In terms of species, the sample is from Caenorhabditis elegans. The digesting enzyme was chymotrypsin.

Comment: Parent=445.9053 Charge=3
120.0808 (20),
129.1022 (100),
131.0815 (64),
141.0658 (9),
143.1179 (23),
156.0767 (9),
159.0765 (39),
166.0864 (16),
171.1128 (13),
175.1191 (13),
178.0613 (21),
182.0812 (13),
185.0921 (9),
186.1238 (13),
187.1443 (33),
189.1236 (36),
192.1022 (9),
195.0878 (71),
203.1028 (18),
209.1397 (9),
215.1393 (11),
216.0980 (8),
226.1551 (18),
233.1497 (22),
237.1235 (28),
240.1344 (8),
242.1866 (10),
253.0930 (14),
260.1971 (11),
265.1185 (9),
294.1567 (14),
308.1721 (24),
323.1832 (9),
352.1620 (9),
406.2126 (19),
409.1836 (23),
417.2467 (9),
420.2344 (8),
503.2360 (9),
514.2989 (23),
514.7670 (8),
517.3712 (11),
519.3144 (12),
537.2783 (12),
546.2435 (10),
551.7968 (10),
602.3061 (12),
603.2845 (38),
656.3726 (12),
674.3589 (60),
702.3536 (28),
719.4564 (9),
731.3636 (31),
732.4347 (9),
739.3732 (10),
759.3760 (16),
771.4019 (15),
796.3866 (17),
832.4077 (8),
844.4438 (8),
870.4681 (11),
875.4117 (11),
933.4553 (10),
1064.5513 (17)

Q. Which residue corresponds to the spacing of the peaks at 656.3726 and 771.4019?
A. That is a gap of 115.0293, so it matches aspartate (D) (residue mass 115.0269).

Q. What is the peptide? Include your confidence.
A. GTIGHVDHGKTTL (99%)

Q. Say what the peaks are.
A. a2 = 131.0815, b2-H2O = 141.0658, b2 = 159.0765, y2-H2O = 215.1393, y2 = 233.1497, y5 = 519.3144, y6 = 656.3726, y7 = 771.4019, y8 = 870.4681, y10 = 1064.5513

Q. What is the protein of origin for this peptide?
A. Elongation factor Tu, mitochondrial (tufm-1, G5ECM6), residues 54 to 66; the same sequence is also encoded elsewhere (other genes: 1).

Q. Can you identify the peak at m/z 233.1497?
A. m/z 233.1497 is labelled y2, which refers to the last 2 residues (TL), charge 1+.

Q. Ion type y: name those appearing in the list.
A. y2, y5, y6, y7, y8 and y10.